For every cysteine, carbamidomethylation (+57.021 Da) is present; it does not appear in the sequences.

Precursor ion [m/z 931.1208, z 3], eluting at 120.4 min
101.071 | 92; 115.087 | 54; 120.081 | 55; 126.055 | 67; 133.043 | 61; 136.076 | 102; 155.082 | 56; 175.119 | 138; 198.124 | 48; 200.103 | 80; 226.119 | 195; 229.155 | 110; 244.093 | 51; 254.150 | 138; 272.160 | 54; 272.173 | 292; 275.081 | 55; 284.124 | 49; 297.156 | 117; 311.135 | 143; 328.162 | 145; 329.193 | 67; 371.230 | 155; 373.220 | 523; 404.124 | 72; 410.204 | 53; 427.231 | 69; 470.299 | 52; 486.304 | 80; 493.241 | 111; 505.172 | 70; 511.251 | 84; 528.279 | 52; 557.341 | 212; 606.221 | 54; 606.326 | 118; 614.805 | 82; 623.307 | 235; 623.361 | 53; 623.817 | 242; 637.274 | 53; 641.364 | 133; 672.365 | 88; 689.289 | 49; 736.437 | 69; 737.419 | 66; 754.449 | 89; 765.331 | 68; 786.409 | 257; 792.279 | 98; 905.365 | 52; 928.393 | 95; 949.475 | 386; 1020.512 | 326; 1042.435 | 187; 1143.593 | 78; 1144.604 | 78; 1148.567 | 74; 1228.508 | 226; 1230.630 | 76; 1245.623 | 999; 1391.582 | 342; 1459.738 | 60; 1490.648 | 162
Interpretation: QAQVTLIDATTCNEPQAYNDAITPR selected as M+1
Assignment confidence: 0.90
Monoisotopic mass: 2789.3290 Da | Intensity explained: 62% | Species: Homo sapiens | Measured neutral mass: 2790.341 Da (M+1 peak)
Fragment annotation:
101.071 | 92 "a1"; 115.087 | 54 "?"; 120.081 | 55 "?"; 126.055 | 67 "?"; 133.043 | 61 "immonium C(cam)"; 136.076 | 102 "immonium Y"; 155.082 | 56 "?"; 175.119 | 138 "y1"; 198.124 | 48 "int PQ-CO"; 200.103 | 80 "b2"; 226.119 | 195 "int PQ"; 229.155 | 110 "?"; 244.093 | 51 "int NE"; 254.150 | 138 "?"; 272.160 | 54 "?"; 272.173 | 292 "y2"; 275.081 | 55 "int CN"; 284.124 | 49 "?"; 297.156 | 117 "int PQA"; 311.135 | 143 "b3-NH3"; 328.162 | 145 "b3"; 329.193 | 67 "?"; 371.230 | 155 "?"; 373.220 | 523 "y3"; 404.124 | 72 "int CNE"; 410.204 | 53 "b4-NH3"; 427.231 | 69 "b4"; 470.299 | 52 "?"; 486.304 | 80 "y4"; 493.241 | 111 "?"; 505.172 | 70 "int TCNE"; 511.251 | 84 "b5-NH3"; 528.279 | 52 "b5"; 557.341 | 212 "y5"; 606.221 | 54 "?"; 606.326 | 118 "?"; 614.805 | 82 "y11-NH3(2+)"; 623.307 | 235 "?"; 623.361 | 53 "?"; 623.817 | 242 "?"; 637.274 | 53 "?"; 641.364 | 133 "b6"; 672.365 | 88 "y6"; 689.289 | 49 "int PQAYND"; 736.437 | 69 "b7-H2O"; 737.419 | 66 "b7-NH3"; 754.449 | 89 "b7"; 765.331 | 68 "?"; 786.409 | 257 "y7"; 792.279 | 98 "?"; 905.365 | 52 "?"; 928.393 | 95 "?"; 949.475 | 386 "y8"; 1020.512 | 326 "y9"; 1042.435 | 187 "?"; 1143.593 | 78 "?"; 1144.604 | 78 "?"; 1148.567 | 74 "y10"; 1228.508 | 226 "?"; 1230.630 | 76 "?"; 1245.623 | 999 "y11"; 1391.582 | 342 "?"; 1459.738 | 60 "?"; 1490.648 | 162 "?"

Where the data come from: Species: Homo sapiens. Recorded for this sample: material: stimulated saliva; extract: LysC and trypsin digest; method: nano-LC C18 reversed phase, Q Exactive HF, top12 DDA HCD. The protein sample was treated with trypsin for digestion. Fragmentation by HCD.